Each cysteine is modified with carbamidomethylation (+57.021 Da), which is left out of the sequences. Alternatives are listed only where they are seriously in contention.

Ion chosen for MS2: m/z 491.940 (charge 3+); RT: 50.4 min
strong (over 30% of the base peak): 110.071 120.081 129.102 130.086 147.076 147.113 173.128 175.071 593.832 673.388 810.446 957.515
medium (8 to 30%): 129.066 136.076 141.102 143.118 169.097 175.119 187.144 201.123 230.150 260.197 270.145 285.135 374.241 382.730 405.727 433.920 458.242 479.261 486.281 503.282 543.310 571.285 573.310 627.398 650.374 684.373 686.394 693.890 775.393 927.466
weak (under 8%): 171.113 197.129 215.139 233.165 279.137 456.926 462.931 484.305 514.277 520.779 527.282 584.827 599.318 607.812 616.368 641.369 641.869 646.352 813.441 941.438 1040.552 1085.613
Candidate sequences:
- SSLTKFHGLENLK: 99%
Theoretical neutral mass: 1472.7987 Da
Bonds covered: 12 of 12
From protein: Nicotinate-nucleotide--dimethylbenzimidazole phosphoribosyltransferase (cobT, A0A857DIK5)
Location: 2-14
Observed mass: 1472.798 Da
Order taken from the database: none
Peak identities:
110.071,imm. H
120.081,imm. F
129.102,y1-H2O
130.086,y1-NH3
143.118,internal GL-CO
147.076,a2
147.113,y1
171.113,internal GL
173.128,internal SL-CO
175.071,b2
187.144,internal LT-CO
197.129,internal LT-H2O
201.123,internal SL
215.139,internal LT
230.150,internal TK
260.197,y2
270.145,b3-H2O
285.135,internal FH
374.241,y3
405.727,y7++
433.920,y11+++
462.931,y12+++
479.261,y8++
503.282,y4
514.277,internal TKFH
543.310,y9++
584.827,y10-H2O++
593.832,y10++
607.812,b11++
616.368,y5
641.369,y11-H2O++
641.869,y11-H2O++ isotope
646.352,b6-H2O
650.374,y11++
673.388,y6
693.890,y12++
810.446,y7
957.515,y8
1085.613,y9

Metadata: The specimen is from Dehalobacter restrictus. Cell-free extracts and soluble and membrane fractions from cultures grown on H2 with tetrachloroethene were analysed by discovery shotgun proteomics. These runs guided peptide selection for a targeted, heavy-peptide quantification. Cleavage enzyme: trypsin. The peptide ions were fragmented by HCD; the mass spectrometer was Orbitrap Exploris 480.